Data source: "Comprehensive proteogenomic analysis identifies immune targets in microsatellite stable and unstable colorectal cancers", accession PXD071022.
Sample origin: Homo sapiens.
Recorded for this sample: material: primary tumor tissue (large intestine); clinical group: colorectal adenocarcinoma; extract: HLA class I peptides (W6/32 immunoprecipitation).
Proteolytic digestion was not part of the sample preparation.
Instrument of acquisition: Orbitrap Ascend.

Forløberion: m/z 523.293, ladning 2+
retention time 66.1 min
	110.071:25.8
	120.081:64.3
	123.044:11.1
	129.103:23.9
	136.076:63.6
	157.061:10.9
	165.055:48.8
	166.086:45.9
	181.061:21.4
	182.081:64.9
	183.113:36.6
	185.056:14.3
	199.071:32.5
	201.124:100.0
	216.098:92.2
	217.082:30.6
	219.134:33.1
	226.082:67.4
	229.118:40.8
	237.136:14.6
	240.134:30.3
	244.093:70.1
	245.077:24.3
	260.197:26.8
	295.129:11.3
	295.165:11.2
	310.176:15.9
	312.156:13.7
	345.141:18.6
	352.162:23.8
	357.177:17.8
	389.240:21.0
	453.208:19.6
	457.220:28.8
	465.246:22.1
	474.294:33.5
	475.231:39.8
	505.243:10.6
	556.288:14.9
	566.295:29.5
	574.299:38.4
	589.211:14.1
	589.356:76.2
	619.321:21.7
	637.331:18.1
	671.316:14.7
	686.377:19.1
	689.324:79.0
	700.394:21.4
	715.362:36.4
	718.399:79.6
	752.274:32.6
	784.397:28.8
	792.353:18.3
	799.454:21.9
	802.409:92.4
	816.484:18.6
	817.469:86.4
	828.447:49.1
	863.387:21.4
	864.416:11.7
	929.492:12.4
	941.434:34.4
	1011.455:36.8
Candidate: EVVESIEKI (secure)
Molecular formula: C46H80N10O17
Bonds covered: 5 of 8
From protein: Filensin (BFSP1, Q12934)
Residues: 623-631
Species: Homo sapiens
Precursor neutral mass: 1044.571 Da
Residues the ladder does not order: E1-V2, S5-I6, K8-I9
Annotated peaks:
* 201.124 = a2+
* 817.469 = y7+
* 718.399 = y6+
* 589.356 = y5+
* 229.118 = b2+
* 260.197 = y2+
* 799.454 = y7-H2O+
* 700.394 = y6-H2O+
* 389.240 = y3+
* 310.176 = b3-H2O+
Probably co-isolated: NEIDVHTAF, 2+, precursor 523.25. Ions: y1+ 166.086, b2+ 244.093, b3+ 357.177, y4+ 475.231, y5+ 574.299, y6+ 689.324, y7+ 802.409